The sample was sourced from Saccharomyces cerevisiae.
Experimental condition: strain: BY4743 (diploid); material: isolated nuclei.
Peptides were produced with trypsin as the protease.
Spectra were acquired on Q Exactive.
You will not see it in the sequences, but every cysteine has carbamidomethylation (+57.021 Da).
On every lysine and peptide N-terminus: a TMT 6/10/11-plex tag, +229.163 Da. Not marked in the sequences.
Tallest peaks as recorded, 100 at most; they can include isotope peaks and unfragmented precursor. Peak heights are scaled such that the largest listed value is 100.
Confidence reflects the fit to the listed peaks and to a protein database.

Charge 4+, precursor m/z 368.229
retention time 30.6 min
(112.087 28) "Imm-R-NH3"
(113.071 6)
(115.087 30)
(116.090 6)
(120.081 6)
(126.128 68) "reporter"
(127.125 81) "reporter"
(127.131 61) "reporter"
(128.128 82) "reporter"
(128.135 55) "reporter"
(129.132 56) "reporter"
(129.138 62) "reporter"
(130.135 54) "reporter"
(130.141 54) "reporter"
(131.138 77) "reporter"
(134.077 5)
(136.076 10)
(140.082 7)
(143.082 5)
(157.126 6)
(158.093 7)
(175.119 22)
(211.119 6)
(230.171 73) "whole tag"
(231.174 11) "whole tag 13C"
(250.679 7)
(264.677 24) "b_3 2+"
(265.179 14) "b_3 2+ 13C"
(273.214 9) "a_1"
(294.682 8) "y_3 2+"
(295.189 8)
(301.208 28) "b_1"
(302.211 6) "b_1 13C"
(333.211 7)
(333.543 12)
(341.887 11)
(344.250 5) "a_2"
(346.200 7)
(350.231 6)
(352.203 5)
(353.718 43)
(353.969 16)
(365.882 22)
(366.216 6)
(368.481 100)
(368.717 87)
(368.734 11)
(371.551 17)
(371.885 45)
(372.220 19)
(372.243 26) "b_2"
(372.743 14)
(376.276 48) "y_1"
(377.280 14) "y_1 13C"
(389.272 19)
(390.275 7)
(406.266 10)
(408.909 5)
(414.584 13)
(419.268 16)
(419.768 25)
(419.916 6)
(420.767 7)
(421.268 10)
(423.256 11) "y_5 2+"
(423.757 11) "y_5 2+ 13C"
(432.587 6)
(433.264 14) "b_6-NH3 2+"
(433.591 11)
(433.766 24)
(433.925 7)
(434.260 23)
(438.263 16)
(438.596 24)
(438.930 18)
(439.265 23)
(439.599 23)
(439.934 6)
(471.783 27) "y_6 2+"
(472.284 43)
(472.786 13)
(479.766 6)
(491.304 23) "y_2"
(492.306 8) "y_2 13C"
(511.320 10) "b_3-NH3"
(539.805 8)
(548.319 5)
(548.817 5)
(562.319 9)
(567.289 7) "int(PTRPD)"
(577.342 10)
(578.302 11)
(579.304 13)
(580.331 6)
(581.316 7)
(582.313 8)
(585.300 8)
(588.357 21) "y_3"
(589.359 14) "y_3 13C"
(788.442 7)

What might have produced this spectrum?
AARPTRPDK, 0.99

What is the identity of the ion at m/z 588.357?
m/z 588.357, ion y_3, the last 3 residues (PDK), charge 1+.

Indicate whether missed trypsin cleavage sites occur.
Missed sites: 0.